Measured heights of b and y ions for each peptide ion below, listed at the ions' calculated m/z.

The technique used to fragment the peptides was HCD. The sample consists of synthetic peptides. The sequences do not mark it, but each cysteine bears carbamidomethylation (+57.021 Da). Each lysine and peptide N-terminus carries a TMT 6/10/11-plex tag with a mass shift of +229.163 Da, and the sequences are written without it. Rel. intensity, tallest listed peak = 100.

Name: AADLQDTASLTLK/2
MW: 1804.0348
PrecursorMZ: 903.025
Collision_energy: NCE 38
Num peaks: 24
301.207 33 b1
372.244 20 b2
376.276 57 y1
487.271 100 b3
489.360 24 y2
590.407 25 y3
600.355 17 b4
703.492 7 y4
728.414 12 b5
790.524 12 y5
843.441 28 b6
861.561 7 y6
944.489 7 b7
962.608 13 y7
1015.526 7 b8
1077.635 7 y8
1102.558 7 b9
1205.694 4 y9
1215.642 3 b10
1316.690 3 b11
1318.778 6 y10
1429.774 1 b12
1433.805 1 y11
1504.842 2 y12

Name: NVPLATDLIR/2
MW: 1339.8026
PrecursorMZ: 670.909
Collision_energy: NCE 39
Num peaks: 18
175.119 56 y1
288.203 5 y2
344.213 100 b1
401.287 61 y3
443.282 59 b2
516.314 2 y4
540.334 2 b3
617.362 2 y5
653.418 10 b4
688.399 3 y6
724.456 6 b5
801.483 2 y7
825.503 1 b6
898.536 27 y8
940.530 15 b7
997.604 4 y9
1053.614 4 b8
1166.698 2 b9

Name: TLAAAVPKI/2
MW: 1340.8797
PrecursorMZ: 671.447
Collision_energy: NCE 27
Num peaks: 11
331.218 21 b1
444.302 25 b2
515.339 26 b3
586.413 100 y3
605.900 27 b8 2+
657.413 30 b5
685.481 20 y4
756.482 79 b6
827.555 19 y6
898.592 15 y7
1011.676 10 y8

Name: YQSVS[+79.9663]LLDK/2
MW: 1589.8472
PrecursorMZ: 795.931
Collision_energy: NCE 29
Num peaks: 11
376.276 100 y1
393.234 26 b1
491.303 18 y2
521.292 25 b2
604.387 13 y3
608.324 33 b3
707.393 20 b4
717.471 17 y4
884.469 6 y5
1070.570 4 y7
1215.586 9 b8

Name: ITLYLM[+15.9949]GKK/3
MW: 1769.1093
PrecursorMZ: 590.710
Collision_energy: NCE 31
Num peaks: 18
343.254 82 b1
367.270 7 y2 2+
376.276 30 y1
395.781 35 y3 2+
444.302 27 b2
469.299 20 y4 2+
525.841 17 y5 2+
557.386 32 b3
607.373 31 y6 2+
663.915 19 y7 2+
697.928 19 b8 2+
714.438 100 y8 2+
720.449 31 b4
790.555 17 y3
833.533 20 b5
937.591 5 y4
980.569 6 b6
1394.848 5 b8

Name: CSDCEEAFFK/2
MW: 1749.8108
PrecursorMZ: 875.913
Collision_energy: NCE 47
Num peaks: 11
376.276 53 y1
390.201 71 b1
477.233 20 b2
523.344 28 y2
592.260 100 b3
670.413 7 y3
741.450 5 y4
752.290 20 b4
881.333 32 b5
1010.376 28 b6
1081.413 7 b7

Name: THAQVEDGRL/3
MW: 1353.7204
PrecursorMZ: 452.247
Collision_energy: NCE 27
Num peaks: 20
132.102 2 y1
234.642 35 b2 2+
270.161 18 b3 2+
331.218 8 b1
334.190 100 b4 2+
344.685 3 y6 2+
345.224 34 y3
383.724 20 b5 2+
408.714 2 y7 2+
444.233 3 y8 2+
448.245 8 b6 2+
460.251 25 y4
468.277 56 b2
505.759 12 b7 2+
539.314 37 b3
589.294 53 y5
667.372 8 b4
688.362 47 y6
816.421 11 y7
887.458 3 y8